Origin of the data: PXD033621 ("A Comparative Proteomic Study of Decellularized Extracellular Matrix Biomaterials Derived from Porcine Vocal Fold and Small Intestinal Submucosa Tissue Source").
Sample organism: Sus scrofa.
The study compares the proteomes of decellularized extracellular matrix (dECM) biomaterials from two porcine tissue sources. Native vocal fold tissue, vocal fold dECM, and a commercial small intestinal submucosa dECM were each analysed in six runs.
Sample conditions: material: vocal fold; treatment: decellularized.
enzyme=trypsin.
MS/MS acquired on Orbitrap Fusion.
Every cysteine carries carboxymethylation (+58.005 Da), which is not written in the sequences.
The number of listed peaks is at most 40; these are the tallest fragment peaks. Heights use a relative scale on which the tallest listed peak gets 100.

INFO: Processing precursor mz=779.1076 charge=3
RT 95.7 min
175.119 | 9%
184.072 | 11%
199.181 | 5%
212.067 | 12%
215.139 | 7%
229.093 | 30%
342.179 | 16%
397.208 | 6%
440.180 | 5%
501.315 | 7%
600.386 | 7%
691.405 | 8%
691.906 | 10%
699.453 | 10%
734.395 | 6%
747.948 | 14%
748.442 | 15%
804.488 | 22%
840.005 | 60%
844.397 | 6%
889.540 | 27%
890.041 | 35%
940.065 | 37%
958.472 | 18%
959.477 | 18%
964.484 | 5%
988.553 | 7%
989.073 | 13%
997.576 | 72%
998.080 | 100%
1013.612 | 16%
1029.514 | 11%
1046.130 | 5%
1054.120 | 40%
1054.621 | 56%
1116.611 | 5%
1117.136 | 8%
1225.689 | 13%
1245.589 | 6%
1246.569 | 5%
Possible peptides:
* NNLDTVALLRPDGSAVVVVLNR - 0.99
Chemical formula: C101H175N31O32
Calculated mass: 2334.3019 Da
Intensity explained: 81%
Cleavages seen: 14 of 21
Species: Sus scrofa
Order not shown by the fragments: P11-D12, G13-V16, V19-N21
Explained peaks: 175.119 y1, 212.067 b2-17, 229.093 b2, 342.179 b3, 440.180 b4-17, 501.315 y4, 600.386 y5, 691.405 y13^2+, 691.906 y13^2+ 13C, 699.453 y6, 747.948 y14^2+, 804.488 y15^2+, 840.005 y16^2+, 889.540 y17^2+, 890.041 y17^2+ 13C, 940.065 y18^2+, 989.073 y19-17^2+, 997.576 y19^2+, 998.080 y19^2+ 13C, 1013.612 y10, 1054.120 y20^2+, 1054.621 y20^2+ 13C, 1225.689 y12